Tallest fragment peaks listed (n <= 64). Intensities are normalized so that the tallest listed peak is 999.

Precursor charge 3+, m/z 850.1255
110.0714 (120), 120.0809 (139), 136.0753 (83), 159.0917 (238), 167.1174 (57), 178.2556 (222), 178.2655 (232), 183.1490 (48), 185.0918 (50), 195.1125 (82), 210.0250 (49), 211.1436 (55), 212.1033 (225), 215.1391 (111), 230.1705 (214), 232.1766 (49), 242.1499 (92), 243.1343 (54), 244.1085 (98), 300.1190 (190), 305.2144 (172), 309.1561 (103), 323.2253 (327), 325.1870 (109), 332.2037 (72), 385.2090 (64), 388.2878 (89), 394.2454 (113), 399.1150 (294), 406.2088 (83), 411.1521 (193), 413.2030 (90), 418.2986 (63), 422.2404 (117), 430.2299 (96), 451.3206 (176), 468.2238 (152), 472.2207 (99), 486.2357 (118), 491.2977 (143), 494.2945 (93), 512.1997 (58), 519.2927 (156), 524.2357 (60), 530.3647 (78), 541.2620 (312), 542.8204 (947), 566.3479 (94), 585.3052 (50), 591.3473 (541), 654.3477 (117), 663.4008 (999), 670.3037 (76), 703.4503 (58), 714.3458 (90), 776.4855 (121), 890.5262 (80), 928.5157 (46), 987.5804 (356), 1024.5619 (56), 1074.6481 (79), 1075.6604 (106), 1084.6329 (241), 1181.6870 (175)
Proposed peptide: EIWGVEPSDLQIPPPNLPK(+304.21)D (prob. 99%)
PTMs: a TMTpro tag on K19
Formula: C111[13C]7H183N25[15N]2O35
Error: +0.0 ppm
Share of listed intensity explained: 68%
Bonds covered: 11 of 19
Source protein: Glycogen phosphorylase, brain form (Pygb, Q8CI94)
Position in protein: 824-843
Species: Mus musculus
Neutral mass: 2547.355 Da
Order taken from the database: E1-I2, W3-G4, P7-I12, K19-D20
Peak assignments: 663.4008 is y3, 542.8204 is y7^2, 591.3473 is y8^2, 987.5804 is y6, 541.2620 is int(PSDLQ), 1084.6329 is y7, 159.0917 is imm(W), 212.1033 is int(PN), 300.1190 is int(PSD), 1181.6870 is y8, 305.2144 is whole tag, 519.2927 is int(PPPNL), 468.2238 is b4-H2O, 776.4855 is y4, 486.2357 is b4, 654.3477 is int(PSDLQI), 422.2404 is int(PPNL), 215.1391 is a2, 325.1870 is int(PNL), 309.1561 is int(PPN), 472.2207 is int(WGVE), 244.1085 is int(WG), 566.3479 is y2, 494.2945 is y6^2, 242.1499 is int(LQ), 714.3458 is b6, 413.2030 is int(VEPS), 406.2088 is int(PPPN), 195.1125 is int(PP), 890.5262 is y5, 530.3647 is int(PK(+304.21)), 332.2037 is y3^2, 167.1174 is int(PP-CO), 211.1436 is int(IP), 243.1343 is b2, 585.3052 is b5, 185.0918 is int(PS), 183.1490 is int(IP-CO)

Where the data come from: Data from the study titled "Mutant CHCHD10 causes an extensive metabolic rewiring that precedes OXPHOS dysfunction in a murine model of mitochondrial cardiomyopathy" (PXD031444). Sampled organism(s): Mus musculus. Recorded for this sample: material: heart. The sample was digested using trypsin. Spectra were recorded on Orbitrap Fusion Lumos using HCD fragmentation.